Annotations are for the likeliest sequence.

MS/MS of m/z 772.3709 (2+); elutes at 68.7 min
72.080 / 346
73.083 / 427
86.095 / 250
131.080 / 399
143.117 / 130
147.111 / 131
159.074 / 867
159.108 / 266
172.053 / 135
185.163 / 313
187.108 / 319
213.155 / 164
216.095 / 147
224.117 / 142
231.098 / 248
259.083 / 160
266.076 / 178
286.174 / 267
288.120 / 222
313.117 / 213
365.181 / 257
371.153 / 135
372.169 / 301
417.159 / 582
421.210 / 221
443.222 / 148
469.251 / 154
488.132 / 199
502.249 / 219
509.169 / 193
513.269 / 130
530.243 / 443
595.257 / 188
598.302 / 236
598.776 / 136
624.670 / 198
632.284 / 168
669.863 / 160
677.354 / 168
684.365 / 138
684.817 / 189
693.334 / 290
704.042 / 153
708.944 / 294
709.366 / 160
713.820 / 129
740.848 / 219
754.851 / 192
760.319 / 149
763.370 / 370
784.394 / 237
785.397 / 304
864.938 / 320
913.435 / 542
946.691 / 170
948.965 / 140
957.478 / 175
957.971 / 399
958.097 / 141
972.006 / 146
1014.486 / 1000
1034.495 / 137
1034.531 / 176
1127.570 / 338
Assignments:
| m/z | ion |
|---|---|
| 469.251 | y3 +FFR |
| 598.302 | y4 +E |
| 784.394 | y6 +SV |
| 913.435 | y7 +E |
| 1014.486 | y8 +T |
| 1127.570 | y9 +L |
| 693.334 | y11++ +EE |
| 159.074 | b2 +SA |
| 288.120 | b3 +E |
| 417.159 | b4 +E |
| 530.243 | b5 +L |
| 684.817 | y11-NH3++ |
| 131.080 | a2 |
| 502.249 | a5 |
| 763.370 | precursor-H2O++ |
| 187.108 | int SV |
| 231.098 | int TE |
| 72.080 | imm(V) |
| 86.095 | imm(L/I) |
Best hit: SAEELTESVEFFR (0.99)
Elemental formula: C68H102N16O25; Mass error: +4.6 ppm; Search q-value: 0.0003; Observed mass: 1542.727 Da; Order taken from the database: S1-A2, S8-V9, F11-R13

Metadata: Source species: Morus alba. Recorded for this sample: material: suspension culture cells; extract: total protein, phenol extraction, tryptic digest. Proteolytic enzyme: trypsin. Acquisition: CID on 6550 iFunnel Q-TOF LC/MS.